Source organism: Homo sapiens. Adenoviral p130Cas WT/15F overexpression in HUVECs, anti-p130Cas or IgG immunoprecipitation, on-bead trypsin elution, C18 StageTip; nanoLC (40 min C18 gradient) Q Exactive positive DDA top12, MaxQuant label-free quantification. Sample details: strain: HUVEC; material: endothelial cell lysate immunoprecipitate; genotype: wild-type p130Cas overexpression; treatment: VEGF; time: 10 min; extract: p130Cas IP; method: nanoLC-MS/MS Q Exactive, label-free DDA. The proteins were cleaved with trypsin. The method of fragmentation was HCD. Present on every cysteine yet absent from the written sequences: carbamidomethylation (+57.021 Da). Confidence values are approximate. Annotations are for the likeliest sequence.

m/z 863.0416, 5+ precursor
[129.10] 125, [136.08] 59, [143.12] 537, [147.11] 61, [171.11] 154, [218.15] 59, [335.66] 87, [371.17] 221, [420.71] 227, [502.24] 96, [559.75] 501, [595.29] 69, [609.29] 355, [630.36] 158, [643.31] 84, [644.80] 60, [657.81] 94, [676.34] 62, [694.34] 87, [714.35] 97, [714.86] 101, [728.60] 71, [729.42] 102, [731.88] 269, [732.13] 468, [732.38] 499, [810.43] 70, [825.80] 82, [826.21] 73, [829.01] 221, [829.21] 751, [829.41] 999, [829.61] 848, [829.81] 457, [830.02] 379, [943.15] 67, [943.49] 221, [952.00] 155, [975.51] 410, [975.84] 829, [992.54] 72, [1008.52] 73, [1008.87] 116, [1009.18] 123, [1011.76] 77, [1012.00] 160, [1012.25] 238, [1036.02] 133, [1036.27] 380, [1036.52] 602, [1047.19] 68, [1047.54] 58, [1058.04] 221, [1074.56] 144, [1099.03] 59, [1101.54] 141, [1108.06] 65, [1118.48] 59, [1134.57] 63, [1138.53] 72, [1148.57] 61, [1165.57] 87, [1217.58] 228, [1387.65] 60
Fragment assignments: 147.11 [y1 +K]; 218.15 [y2 +A]; 630.36 [y6]; 729.42 [y7 +V]; 952.00 [y17²⁺]; 1058.04 [y19²⁺ +PD]; 943.15 [y26³⁺]; 975.51 [y27³⁺ +P]; 1008.52 [y28³⁺ +V]; 829.01 [y38⁵⁺]; 171.11 [b2 +GL]; 420.71 [b8²⁺]; 644.80 [b12²⁺]; 1387.65 [b13 +V]; 694.34 [b13²⁺]; 129.10 [y1-H2O]; 943.49 [y17-NH3²⁺]; 143.12 [a2]; 136.08 [Imm-Y]; 829.21 [y38⁵⁺ isotope]; 829.41 [y38⁵⁺ 2nd isotope]; 829.61 [y38⁵⁺ 3rd isotope]; 975.84 [y27³⁺ isotope]
Peptide: GLPPSNHHAVYDVPPSVSKDVPDGPLLREETYDVPPAFAK (prob. 90%)
Elemental formula: C196H296N50O60 | Error: +1.6 ppm | Intensity explained: 48% | Organism: Homo sapiens | Stretches of unproven order: G1-L2, P3-H8, A9-D12, P15-V21, P22-D23, G24-D33, P35-F38